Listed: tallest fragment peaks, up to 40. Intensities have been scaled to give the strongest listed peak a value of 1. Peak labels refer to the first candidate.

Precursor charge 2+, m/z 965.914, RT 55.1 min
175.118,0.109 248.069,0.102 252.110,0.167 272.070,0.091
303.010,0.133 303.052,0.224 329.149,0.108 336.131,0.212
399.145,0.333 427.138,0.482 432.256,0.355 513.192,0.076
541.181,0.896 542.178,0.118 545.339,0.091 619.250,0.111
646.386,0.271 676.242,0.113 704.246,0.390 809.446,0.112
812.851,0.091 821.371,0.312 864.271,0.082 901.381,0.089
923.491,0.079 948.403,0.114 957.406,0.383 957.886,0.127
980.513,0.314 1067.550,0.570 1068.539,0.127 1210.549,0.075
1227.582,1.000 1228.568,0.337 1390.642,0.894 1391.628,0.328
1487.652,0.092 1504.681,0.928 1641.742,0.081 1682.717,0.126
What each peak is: 175.118 [y1 +R], 432.256 [y4 +GSL], 545.339 [y5 +L], 646.386 [y6 +T], 809.446 [y7 +Y], 923.491 [y8 +N], 980.513 [y9 +G], 1067.550 [y10 +S], 1227.582 [y11 +C[+57.0215]], 1390.642 [y12 +Y], 1504.681 [y13 +N], 1641.742 [y14 +H], 821.371 [y14++], 901.381 [y15++ +C[+57.0215]], 427.138 [b3 +[+42.0106]-SC[+57.0215]H], 541.181 [b4 +N], 704.246 [b5 +Y], 864.271 [b6 +C[+57.0215]], 1210.549 [y11-NH3], 1487.652 [y13-NH3], 812.851 [y14-NH3++], 272.070 [b2-H2O], 399.145 [a3], 957.406 [p-NH3++], 248.069 [int. C[+57.0215]S], 252.110 [int. HN]
ID: [+42.0106]-SC[+57.0215]HNYC[+57.0215]SGNYTLGSLR
P(correct): 0.99
Not ruled out: none
Calculated mass: 1929.8098 Da; Explained intensity: 79%; Cleavages seen: 13 of 15; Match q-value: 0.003; Precursor neutral mass: 1929.813 Da; Order not fixed by the main ion series: G13-L15

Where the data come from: The digest was prepared with trypsin. Fragment spectra were generated by HCD and measured on Q Exactive.